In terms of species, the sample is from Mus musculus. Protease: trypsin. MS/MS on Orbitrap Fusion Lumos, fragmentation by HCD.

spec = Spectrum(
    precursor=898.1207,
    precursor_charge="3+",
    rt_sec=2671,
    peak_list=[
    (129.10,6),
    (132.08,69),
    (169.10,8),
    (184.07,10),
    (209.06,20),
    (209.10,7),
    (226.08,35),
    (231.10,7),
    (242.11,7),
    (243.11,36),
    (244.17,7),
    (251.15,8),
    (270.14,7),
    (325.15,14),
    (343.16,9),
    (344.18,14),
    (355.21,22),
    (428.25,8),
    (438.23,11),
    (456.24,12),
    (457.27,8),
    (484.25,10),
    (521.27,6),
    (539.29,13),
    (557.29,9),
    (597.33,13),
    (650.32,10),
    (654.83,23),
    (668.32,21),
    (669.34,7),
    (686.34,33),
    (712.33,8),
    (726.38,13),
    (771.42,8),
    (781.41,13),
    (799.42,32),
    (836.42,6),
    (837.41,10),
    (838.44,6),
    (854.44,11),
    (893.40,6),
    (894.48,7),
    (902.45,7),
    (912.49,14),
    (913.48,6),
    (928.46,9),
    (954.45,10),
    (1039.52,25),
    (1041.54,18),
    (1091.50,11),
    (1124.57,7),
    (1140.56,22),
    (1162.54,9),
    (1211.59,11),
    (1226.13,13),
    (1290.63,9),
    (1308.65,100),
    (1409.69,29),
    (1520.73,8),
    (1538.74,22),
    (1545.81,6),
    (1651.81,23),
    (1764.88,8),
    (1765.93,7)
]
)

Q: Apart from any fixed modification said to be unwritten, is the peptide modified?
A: Modifications to report: none.

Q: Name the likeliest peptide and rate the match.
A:
  NQPGSTLTEILETPATGQQELEHAK - 0.99

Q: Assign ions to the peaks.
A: 129.10 is y1-18, 169.10 is internal PA, 209.10 is internal HA, 226.08 is b2-17, 231.10 is internal TE, 242.11 is internal PGS, 243.11 is b2, 270.14 is internal TPA, 343.16 is internal PGST, 344.18 is internal LTE, 355.21 is y3, 456.24 is internal PGSTL, 457.27 is internal LTEI, 484.25 is y4, 557.29 is internal PGSTLT, 597.33 is y5, 654.83 is y12^2, 726.38 is y6, 836.42 is y7-18, 837.41 is y7-17, 854.44 is y7, 1039.52 is y9, 1041.54 is b10, 1140.56 is y10, 1211.59 is y11, 1290.63 is y12-18, 1308.65 is y12, 1409.69 is y13, 1520.73 is y14-18, 1538.74 is y14, 1651.81 is y15, 1764.88 is y16

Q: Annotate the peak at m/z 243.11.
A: Assignment for m/z 243.11: b2, i.e. the first 2 residues (NQ), charge 1+.

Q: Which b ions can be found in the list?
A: b2 and b10.